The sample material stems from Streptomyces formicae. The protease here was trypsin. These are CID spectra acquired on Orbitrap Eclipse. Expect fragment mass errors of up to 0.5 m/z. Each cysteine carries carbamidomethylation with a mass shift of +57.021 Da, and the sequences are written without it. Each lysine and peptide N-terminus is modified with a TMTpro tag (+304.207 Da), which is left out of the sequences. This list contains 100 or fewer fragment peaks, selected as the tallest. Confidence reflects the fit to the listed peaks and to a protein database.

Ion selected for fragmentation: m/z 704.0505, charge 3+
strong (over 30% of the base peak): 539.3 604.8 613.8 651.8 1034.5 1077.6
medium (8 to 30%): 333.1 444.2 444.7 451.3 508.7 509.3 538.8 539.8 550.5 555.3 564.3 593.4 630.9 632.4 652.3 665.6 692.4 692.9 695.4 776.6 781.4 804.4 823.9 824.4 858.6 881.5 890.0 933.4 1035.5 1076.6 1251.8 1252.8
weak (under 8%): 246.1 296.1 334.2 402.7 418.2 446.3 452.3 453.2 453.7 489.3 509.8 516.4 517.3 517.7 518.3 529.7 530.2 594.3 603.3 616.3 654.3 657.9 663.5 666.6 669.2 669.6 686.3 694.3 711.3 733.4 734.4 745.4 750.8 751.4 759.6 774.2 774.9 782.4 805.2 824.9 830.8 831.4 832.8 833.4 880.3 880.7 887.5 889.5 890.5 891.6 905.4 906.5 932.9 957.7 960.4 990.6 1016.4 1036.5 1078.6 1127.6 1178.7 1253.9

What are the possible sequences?
ALDEATEPVVSTFLSAR 99%

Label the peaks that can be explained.
246.1,y2
333.1,y3
446.3,y4
489.3,b2
539.3,y10^2+
593.4,y5
603.3,y11^2+
665.6,b10^2+
694.3,y6
733.4,b4
734.4,b4 iso1
781.4,y7
782.4,y7 iso1
804.4,b5
805.2,b5 iso1
823.9,b13-H2O^2+
887.5,b6-H2O
890.0,b14^2+
905.4,b6
933.4,b15^2+
1034.5,b7
1035.5,b7 iso1
1076.6,y10

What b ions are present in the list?
b2, b4, b5, b6, b7, b10, b14 and b15.

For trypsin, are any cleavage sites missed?
Count: 0.